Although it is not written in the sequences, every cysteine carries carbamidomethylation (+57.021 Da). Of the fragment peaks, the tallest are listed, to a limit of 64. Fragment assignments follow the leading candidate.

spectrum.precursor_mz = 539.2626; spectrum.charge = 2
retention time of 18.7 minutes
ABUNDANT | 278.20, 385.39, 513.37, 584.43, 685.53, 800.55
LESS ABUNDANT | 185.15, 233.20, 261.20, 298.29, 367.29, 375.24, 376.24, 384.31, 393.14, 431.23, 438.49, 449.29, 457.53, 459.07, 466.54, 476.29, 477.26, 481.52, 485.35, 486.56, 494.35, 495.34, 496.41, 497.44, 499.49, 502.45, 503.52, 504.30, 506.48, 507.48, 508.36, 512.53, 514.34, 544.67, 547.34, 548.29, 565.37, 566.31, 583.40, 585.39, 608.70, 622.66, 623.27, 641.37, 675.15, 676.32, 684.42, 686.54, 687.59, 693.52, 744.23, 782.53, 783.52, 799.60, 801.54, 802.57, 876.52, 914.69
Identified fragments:
185.15 y1
261.20 b2-NH3
278.20 b2
298.29 y2
367.29 y3-H2O
375.24 b3-H2O
376.24 b3-NH3
385.39 y3
393.14 b3
476.29 b4-H2O
477.26 b4-NH3
494.35 b4
495.34 b4 M+1
513.37 y4
514.34 y4 M+1
547.34 b5-H2O
548.29 b5-NH3
565.37 b5
566.31 b5 M+1
584.43 y5
585.39 y5 M+1
676.32 b6-NH3
685.53 y6
686.54 y6 M+1
693.52 b6
782.53 y7-H2O
800.55 y7
801.54 y7 M+1
876.52 b8-NH3
914.69 y8
What it could be:
* YNDTAQSLR(+10.01), probability 99%
PTMs: a heavy SILAC label on R9
Molecular formula: C38[13C]6H70N10[15N]4O17
Bonds covered: 8 of 8
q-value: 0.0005
Protein: Hyaluronan mediated motility receptor (Hmmr, Q00547)
Taxon: Mus musculus
Residues whose order the peaks leave open: none

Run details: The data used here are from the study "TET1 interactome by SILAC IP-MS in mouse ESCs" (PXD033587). The sample was sourced from Mus musculus. Sample conditions: material: embryonic stem cells; silac mix: empty vector IP (light) vs Tet1 FLAG IP (heavy). Proteins were proteolysed with trypsin. Instrument = LTQ Orbitrap Velos; fragmentation = CID. Low-resolution MS/MS; allow 0.5 m/z on fragment masses.